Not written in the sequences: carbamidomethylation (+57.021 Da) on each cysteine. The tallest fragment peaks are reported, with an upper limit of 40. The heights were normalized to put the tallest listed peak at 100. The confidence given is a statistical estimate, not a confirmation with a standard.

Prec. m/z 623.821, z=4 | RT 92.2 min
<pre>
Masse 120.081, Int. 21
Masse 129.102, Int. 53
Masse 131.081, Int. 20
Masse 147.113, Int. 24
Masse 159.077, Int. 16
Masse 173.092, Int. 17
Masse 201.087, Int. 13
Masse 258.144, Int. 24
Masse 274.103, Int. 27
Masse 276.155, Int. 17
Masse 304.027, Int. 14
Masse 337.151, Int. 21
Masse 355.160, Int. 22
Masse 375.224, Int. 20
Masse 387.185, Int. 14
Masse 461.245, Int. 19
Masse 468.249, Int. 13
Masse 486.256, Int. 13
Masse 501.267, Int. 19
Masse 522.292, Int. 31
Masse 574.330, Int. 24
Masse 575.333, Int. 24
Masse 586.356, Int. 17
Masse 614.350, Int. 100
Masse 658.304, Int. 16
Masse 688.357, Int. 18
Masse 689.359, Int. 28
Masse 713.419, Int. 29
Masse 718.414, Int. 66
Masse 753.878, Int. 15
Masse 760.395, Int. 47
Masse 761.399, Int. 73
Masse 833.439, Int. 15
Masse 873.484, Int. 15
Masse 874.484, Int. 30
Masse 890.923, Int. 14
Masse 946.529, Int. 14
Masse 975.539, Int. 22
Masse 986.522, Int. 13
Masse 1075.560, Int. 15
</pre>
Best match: KVESGLVSADMN[Deamidated]GKELDPVFVEK
Match confidence: 95%
Other possibilities: none in contention
Mods: deamidation on N12
Formula: C109H178N26O38S
Calculated mass: 2491.2516 Da
Share of listed intensity explained: 59%
Bonds covered: 13 of 22
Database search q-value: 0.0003
From protein: DUF3972 domain-containing protein (HCBAA847_0420, A0AAI8MHN8)
What each peak is:
<pre>
Masse 120.081, Int. 21 = F immonium
Masse 129.102, Int. 53 = y1-H2O
Masse 131.081, Int. 20 = internal-SA-CO
Masse 147.113, Int. 24 = y1
Masse 159.077, Int. 16 = internal-SA
Masse 173.092, Int. 17 = none
Masse 201.087, Int. 13 = none
Masse 258.144, Int. 24 = y2-H2O
Masse 274.103, Int. 27 = internal-ESG
Masse 276.155, Int. 17 = y2
Masse 304.027, Int. 14 = none
Masse 337.151, Int. 21 = none
Masse 355.160, Int. 22 = none
Masse 375.224, Int. 20 = y3
Masse 387.185, Int. 14 = internal-ESGL
Masse 461.245, Int. 19 = none
Masse 468.249, Int. 13 = none
Masse 486.256, Int. 13 = internal-KELD
Masse 501.267, Int. 19 = b5
Masse 522.292, Int. 31 = y4
Masse 574.330, Int. 24 = none
Masse 575.333, Int. 24 = none
Masse 586.356, Int. 17 = a6
Masse 614.350, Int. 100 = b6
Masse 658.304, Int. 16 = none
Masse 688.357, Int. 18 = y12++
Masse 689.359, Int. 28 = none
Masse 713.419, Int. 29 = b7
Masse 718.414, Int. 66 = y6
Masse 753.878, Int. 15 = y13++
Masse 760.395, Int. 47 = none
Masse 761.399, Int. 73 = none
Masse 833.439, Int. 15 = y7
Masse 873.484, Int. 15 = none
Masse 874.484, Int. 30 = none
Masse 890.923, Int. 14 = none
Masse 946.529, Int. 14 = y8
Masse 975.539, Int. 22 = none
Masse 986.522, Int. 13 = b10
Masse 1075.560, Int. 15 = y9
</pre>

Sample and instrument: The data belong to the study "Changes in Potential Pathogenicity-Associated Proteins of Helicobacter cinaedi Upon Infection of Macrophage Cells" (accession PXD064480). In terms of species, the sample is from Helicobacter cinaedi CCUG 18818 = ATCC BAA-847. Protease for the digest: trypsin. Data were collected on Q Exactive HF.